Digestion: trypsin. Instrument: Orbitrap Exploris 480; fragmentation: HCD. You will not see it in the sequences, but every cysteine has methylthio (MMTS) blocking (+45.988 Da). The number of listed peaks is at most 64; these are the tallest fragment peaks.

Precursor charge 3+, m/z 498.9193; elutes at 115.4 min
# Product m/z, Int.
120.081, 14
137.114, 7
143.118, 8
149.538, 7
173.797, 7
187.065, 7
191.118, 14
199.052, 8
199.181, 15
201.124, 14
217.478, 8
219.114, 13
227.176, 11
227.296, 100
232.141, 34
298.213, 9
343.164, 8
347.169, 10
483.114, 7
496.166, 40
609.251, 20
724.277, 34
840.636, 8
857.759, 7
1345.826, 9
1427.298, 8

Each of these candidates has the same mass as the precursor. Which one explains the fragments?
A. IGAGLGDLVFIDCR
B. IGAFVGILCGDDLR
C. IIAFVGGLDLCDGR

C. Compare the matched b and y ions: 0 for A, 1 for B and 7 for C.

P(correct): 0.99
Annotated peaks:
  232.141 y2+
  347.169 y3+
  496.166 y4+
  609.251 y5+
  724.277 y6+
  227.176 b2+
  298.213 b3+
  199.181 a2+
  191.118 int. AF-CO
  219.114 int. AF
  343.164 int. GGLD
  120.081 imm(F)